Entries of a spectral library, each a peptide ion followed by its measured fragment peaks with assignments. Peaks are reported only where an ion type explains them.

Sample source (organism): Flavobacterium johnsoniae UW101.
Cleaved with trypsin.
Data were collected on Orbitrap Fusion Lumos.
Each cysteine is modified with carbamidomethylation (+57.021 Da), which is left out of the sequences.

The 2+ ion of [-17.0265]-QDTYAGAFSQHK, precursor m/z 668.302
129.10, 58 "y1-H2O"
130.09, 26 "y1-NH3"
136.08, 999 "immonium Y"
147.11, 68 "y1"
237.12, 131 "TY-CO internal"
265.12, 36 "TY internal"
266.16, 91 "y2-H2O"
284.17, 213 "y2"
310.10, 27 "b3-H2O"
328.11, 132 "b3"
363.17, 33 "FSQ internal"
387.70, 80 "y7++"
394.22, 52 "y3-H2O"
395.20, 42 "y3-NH3"
412.23, 45 "y3"
423.22, 46 "y8++"
423.72, 46 "y8++ isotope"
463.18, 294 "a4"
473.17, 126 "b4-H2O"
491.18, 281 "b4"
499.26, 160 "y4"
562.21, 129 "b5"
619.23, 116 "b6"
646.33, 242 "y5"
717.37, 114 "y6"
756.38, 52 "y7-H2O"
757.36, 62 "y7-NH3"
774.39, 802 "y7"
827.42, 34 "y8-H2O"
828.40, 27 "y8-NH3"
845.43, 504 "y8"
1008.48, 57 "y9"
Confidence in the match: high